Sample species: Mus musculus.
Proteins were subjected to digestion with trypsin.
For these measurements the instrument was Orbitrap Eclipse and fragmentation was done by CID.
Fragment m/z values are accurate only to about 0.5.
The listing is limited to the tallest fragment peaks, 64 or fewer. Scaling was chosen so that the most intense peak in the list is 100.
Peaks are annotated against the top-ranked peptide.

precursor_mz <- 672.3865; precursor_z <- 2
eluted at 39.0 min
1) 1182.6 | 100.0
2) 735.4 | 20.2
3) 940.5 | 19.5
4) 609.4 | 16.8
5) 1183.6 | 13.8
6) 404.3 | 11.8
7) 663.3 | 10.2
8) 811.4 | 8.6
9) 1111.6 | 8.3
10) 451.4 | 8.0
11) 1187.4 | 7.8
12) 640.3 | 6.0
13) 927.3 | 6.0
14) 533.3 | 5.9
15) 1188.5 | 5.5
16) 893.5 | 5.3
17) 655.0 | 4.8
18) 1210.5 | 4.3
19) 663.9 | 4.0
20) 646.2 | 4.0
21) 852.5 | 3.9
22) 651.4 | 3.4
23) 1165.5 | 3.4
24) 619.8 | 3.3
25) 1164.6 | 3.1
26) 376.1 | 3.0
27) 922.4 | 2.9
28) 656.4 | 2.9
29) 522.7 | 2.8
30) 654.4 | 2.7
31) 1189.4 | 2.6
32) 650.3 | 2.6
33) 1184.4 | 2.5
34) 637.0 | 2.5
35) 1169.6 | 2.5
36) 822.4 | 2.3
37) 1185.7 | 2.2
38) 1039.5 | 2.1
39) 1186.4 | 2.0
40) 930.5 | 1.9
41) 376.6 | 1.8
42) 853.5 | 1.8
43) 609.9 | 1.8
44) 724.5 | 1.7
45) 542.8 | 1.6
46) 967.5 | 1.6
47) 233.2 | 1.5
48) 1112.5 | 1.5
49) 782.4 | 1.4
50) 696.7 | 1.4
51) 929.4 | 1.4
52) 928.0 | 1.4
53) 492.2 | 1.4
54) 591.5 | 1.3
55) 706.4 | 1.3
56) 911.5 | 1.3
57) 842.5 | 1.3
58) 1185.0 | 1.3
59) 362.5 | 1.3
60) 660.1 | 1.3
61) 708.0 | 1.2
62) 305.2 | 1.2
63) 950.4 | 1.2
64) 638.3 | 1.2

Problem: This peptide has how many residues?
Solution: 7 amino acid residues.

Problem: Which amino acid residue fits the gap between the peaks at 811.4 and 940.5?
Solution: Subtraction gives 129.1, which matches the residue mass of glutamate (E) (129.0).

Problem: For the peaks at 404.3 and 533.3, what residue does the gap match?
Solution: It works out to 129.0, which fits glutamate (E) (residue mass 129.0).

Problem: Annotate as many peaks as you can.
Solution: 451.4 y1 +K(+304.21) | 609.4 y3 +SA | 811.4 y5 +SD | 940.5 y6 +E | 404.3 b1 +(+304.21)-V | 533.3 b2 +E | 735.4 b4 +SD | 822.4 b5 +S | 893.5 b6 +A | 663.3 precursor-H2O++

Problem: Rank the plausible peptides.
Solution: (+304.21)-VESDSAK(+304.21) - almost certain, 99%

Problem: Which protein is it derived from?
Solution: Protein disulfide-isomerase (P4hb, P09103), residues 166 to 172.